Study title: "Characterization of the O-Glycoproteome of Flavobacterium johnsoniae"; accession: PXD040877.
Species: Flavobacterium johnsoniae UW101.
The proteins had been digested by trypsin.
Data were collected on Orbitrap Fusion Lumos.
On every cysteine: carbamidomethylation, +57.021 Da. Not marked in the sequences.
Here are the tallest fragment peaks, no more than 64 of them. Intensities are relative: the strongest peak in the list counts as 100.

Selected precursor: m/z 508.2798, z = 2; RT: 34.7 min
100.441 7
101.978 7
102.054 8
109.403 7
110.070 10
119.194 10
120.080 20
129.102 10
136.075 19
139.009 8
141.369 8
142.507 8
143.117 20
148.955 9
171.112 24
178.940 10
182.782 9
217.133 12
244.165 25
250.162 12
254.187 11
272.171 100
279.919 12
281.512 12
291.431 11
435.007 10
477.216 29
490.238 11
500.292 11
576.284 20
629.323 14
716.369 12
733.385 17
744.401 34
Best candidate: GLTPFIDPR
Reliability: probable
Precursor error: -4.7 ppm | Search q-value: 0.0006 | From protein: SusC-like TonB-dependent receptor (Fjoh_2894, A5FFV0) | Protein's organism: Flavobacterium johnsoniae | Order taken from the database: G1-L2, T3-F5, I6-D7, P8-R9
Annotation: 120.080: immonium F; 143.117: a(2); 171.112: b(2); 244.165: a(3); 272.171: y(2); 500.292: y(4); 744.401: b(7)